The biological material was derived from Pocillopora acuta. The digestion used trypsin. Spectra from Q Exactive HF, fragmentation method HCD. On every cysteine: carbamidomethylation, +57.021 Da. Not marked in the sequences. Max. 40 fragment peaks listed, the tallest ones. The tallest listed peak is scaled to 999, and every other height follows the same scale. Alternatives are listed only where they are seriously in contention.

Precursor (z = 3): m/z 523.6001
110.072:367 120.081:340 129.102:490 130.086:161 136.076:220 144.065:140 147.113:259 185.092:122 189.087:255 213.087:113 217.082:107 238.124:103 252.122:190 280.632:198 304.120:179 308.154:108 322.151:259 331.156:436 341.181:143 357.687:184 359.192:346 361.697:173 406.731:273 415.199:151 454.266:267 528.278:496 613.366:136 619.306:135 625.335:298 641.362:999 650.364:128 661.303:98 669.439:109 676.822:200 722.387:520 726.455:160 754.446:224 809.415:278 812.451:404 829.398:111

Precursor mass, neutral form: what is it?
In daltons, 1567.778, from (m/z − 1.00728) × 3.

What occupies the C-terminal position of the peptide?
Lysine (K)

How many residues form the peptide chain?
The peptide has 14 residues.

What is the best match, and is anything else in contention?
HVEHGTVSPPSFFK (0.99)

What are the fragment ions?
147.113 → y1
528.278 → y4
625.335 → y5
722.387 → y6
361.697 → y6²⁺
809.415 → y7
252.122 → b4²⁺
280.632 → b5²⁺
661.303 → b6
331.156 → b6²⁺
129.102 → y1-H2O
130.086 → y1-NH3
322.151 → b6-H2O²⁺
829.398 → b8-H2O
415.199 → b8-H2O²⁺
185.092 → int(SP)
110.072 → immonium H
120.081 → immonium F

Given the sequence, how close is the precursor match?
Taking 523.6001 as the calculated m/z, the error equals +0.1 ppm.

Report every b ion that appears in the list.
b4, b5 and b6.

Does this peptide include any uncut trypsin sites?
None.

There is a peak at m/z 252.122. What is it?
Peak m/z 252.122 -> b4²⁺: the first 4 residues (HVEH), charge 2+.